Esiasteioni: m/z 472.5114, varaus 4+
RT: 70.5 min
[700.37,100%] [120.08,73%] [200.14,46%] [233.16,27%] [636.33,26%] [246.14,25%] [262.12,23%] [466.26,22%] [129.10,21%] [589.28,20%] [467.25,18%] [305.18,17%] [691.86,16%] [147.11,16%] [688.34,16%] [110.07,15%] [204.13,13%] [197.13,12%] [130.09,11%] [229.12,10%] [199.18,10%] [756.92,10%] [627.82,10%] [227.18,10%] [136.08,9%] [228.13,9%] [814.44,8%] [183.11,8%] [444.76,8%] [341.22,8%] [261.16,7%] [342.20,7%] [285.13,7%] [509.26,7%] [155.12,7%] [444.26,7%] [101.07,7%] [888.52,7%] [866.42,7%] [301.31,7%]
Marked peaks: 147.11 y1; 700.37 y11^2; 467.25 y11^3; 756.92 y12^2; 261.16 b2; 129.10 y1-18; 130.09 y1-17; 691.86 y11-17^2; 233.16 a2; 200.14 NI-28 internal; 228.13 NI internal; 262.12 FN internal; 120.08 immonium F
Peptide call: LFNIPAERETRLWNK
How sure: 90%
Elemental formula: C86H135N25O23
Theoretical neutral mass: 1886.0163 Da
Backbone bonds with an ion: 4 of 14
Protein match: Ubiquitin carboxyl-terminal hydrolase 4 (Usp4, P35123)
Position in protein: 172-186
Precursor neutral mass: 1886.016 Da
Residues whose order the peaks leave open: L1-F2, P5-N14

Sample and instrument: Sample origin: Mus musculus. The sample: strain: C57BL/10J; extract: SDS lysate, MED FASP LysC and trypsin digest. Digestion was done with trypsin. Data were collected with HCD fragmentation on Q Exactive HF.